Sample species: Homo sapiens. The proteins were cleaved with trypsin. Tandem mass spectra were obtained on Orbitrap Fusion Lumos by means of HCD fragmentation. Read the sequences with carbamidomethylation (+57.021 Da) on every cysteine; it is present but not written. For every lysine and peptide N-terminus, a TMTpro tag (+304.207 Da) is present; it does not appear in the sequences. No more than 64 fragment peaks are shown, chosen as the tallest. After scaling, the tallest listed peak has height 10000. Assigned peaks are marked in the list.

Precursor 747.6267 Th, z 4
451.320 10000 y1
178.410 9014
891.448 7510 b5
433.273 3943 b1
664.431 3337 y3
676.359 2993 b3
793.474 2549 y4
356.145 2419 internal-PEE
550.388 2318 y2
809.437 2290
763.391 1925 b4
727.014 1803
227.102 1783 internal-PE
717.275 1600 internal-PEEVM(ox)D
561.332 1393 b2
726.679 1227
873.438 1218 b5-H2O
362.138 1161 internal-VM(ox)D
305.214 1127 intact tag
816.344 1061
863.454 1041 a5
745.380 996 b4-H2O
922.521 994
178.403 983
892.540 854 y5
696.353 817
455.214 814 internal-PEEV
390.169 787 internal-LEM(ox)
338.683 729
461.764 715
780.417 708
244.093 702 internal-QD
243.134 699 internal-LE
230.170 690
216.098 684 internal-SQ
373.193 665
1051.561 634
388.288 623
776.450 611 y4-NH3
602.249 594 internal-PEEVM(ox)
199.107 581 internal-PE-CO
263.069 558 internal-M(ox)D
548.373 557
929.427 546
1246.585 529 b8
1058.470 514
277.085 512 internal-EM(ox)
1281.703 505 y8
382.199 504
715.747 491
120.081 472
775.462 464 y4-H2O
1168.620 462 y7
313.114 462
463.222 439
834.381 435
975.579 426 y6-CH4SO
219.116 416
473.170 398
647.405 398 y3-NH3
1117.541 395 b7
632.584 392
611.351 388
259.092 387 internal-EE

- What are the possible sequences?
  QQDSQPEEVM(ox)DVLEM(ox)VENVK (secure)

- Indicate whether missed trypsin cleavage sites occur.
  No.